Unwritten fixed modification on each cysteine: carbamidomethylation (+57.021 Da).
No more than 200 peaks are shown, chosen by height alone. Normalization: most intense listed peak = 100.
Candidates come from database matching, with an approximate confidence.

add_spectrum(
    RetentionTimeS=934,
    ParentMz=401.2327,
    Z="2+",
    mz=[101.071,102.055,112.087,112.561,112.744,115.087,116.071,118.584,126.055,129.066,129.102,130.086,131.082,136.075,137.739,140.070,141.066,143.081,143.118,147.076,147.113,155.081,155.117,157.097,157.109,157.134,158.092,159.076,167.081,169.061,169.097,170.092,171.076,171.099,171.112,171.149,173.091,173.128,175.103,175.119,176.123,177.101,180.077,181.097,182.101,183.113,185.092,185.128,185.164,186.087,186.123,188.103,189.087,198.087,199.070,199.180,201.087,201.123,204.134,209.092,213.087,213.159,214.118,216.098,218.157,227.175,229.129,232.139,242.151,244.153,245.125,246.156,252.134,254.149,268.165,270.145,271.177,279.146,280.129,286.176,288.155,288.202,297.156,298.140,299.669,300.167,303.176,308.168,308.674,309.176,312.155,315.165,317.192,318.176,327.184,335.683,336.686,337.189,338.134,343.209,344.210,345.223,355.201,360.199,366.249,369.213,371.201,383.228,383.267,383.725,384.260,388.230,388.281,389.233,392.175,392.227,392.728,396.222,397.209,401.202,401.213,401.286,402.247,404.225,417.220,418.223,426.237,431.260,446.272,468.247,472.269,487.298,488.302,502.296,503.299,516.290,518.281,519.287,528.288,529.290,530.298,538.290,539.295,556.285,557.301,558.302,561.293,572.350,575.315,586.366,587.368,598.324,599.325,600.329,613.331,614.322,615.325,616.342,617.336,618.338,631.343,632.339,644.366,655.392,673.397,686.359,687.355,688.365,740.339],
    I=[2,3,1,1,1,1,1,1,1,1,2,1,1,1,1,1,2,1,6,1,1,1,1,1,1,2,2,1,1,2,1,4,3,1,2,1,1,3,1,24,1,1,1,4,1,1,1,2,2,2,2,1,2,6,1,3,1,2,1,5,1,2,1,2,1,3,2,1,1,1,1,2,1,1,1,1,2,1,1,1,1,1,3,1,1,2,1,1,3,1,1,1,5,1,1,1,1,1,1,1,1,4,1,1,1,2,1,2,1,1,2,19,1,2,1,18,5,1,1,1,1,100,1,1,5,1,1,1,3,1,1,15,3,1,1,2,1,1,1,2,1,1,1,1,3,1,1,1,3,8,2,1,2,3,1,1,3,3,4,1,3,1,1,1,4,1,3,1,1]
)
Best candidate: QSVVAAAR [confident]
Mods: none
Molecular formula: C33H60N12O11
Precursor error: +0.5 ppm
Intensity explained: 36%
Bonds covered: 7 of 7
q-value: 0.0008
Source protein: Exocyst component Exo84 C-terminal domain-containing protein (AXG93_2997s1250, A0A176VRM7)
Position in protein: 546-553
Residues whose order the peaks leave open: none
Peak identities: 175.12 -> y1 | 388.23 -> y4 | 392.23 -> p-H2O^2 | 487.30 -> y5 | 586.37 -> y6 | 143.12 -> int. VA-CO | 198.09 -> b2-H2O | 317.19 -> y3 | 392.73 -> p-H2O^2 13C | 673.40 -> y7 | 297.16 -> b3-H2O | 488.30 -> y5 13C | 101.07 -> a1 | 171.11 -> int. VA | 158.09 -> y1-NH3 | 246.16 -> y2 | 216.10 -> b2 | 300.17 -> y3-NH3 | 587.37 -> y6 13C | 389.23 -> y4 13C | 229.13 -> y2-NH3 | 397.21 -> b4-NH3 | 298.14 -> b3-NH3 | 188.10 -> a2 | 199.07 -> b2-NH3 | 214.12 -> int. AAA | 112.09 -> imm R-NH3 | 315.17 -> b3 | 176.12 -> y1 13C | 244.15 -> y5^2 | 286.18 -> int. SVV | 115.09 -> int. AA-CO | 396.22 -> b4-H2O | 268.17 -> int. SVV-H2O | 371.20 -> y4-NH3 | 468.25 -> b5-NH3 | 143.08 -> int. AA | 242.15 -> int. VAA | 655.39 -> y7-H2O | 157.11 -> y1-H2O

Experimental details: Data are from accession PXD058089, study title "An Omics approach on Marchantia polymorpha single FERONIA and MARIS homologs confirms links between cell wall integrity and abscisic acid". Sample organism: Marchantia polymorpha. Conditions of this sample: run type: fraction series; material: thallus with rhizoids; pooled conditions: Tak-1, Tak-2, Mpfer-1, Mpmri-1; extract: strong cation exchange fractionation; fraction: SCX fraction 5. Protein cleavage by trypsin. For these measurements the instrument was Q Exactive Plus and fragmentation was done by HCD.